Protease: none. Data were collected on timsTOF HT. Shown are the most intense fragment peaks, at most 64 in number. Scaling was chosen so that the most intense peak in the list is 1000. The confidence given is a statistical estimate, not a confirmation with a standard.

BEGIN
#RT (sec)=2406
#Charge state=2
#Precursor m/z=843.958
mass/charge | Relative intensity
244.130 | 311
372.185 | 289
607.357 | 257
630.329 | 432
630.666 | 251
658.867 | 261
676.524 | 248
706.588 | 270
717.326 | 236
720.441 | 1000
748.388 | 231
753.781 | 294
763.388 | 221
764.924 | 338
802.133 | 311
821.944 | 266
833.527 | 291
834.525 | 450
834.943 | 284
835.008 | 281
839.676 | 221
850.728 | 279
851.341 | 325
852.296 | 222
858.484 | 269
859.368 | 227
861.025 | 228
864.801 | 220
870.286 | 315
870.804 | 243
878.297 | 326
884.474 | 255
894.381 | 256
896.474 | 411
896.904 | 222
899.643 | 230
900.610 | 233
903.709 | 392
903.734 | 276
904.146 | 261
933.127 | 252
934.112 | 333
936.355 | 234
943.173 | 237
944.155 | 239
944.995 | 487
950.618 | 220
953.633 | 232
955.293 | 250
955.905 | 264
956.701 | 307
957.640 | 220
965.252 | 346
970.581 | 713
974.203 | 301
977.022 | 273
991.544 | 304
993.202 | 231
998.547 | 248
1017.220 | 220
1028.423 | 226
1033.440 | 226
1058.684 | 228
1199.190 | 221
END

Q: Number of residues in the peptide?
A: Residues: 15.

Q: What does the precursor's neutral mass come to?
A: From (m/z − 1.00728) × 2 we get 1685.901 Da.

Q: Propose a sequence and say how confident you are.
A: GTNVMDVHLLILHPQ, probability 0.99

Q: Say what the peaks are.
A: 244.130 [y2], 372.185 [b4], 607.357 [y5], 717.326 [b7], 720.441 [y6], 764.924 [y13^2+], 833.527 [y7], 834.943 [parent-H2O^2+], 970.581 [y8]

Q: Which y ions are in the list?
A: y2, y5, y6, y7, y8 and y13.

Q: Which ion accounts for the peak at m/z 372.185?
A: That peak, m/z 372.185, is b4: the first 4 residues (GTNV), charge 1+.

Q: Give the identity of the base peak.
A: You are looking at y6 at m/z 720.441, which corresponds to the last 6 residues (LILHPQ), charge 1+.